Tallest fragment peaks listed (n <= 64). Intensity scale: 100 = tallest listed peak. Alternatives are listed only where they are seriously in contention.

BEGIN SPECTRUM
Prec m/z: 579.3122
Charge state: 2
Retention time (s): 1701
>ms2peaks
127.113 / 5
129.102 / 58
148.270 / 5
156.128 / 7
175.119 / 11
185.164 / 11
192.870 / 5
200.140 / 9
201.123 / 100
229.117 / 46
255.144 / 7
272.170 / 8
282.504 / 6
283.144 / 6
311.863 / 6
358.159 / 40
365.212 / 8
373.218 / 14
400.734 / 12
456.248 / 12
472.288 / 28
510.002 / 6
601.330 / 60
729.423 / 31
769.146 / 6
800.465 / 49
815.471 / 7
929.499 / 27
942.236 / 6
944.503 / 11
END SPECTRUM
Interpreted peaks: {"y1": 175.119, "internal-AK": 200.140, "a2": 201.123, "b2": 229.117, "y2-NH3": 255.144, "y2": 272.170, "b3": 358.159, "y6^2": 365.212, "y3": 373.218, "y7^2": 400.734, "y8-H2O^2": 456.248, "y4": 472.288, "y5": 601.330, "y6": 729.423, "y7": 800.465, "y8": 929.499}
Interpretation: DLEAKEVTPR
Confidence: almost certain
Modifications: none
Formula: C49H84N14O18
Backbone bonds with an ion: 8 of 9
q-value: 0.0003
From protein: Tenascin-X (TNXB, P22105)
Order not fixed by the main ion series: D1-L2

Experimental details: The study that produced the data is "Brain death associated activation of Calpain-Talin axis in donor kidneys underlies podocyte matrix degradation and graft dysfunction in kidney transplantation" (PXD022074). Derived from Homo sapiens. Sample details: run type: fraction series; material: kidney cortex biopsy, pooled; fraction: gel slice 03. Peptides were generated by digestion with trypsin. Which instrument? Q Exactive HF.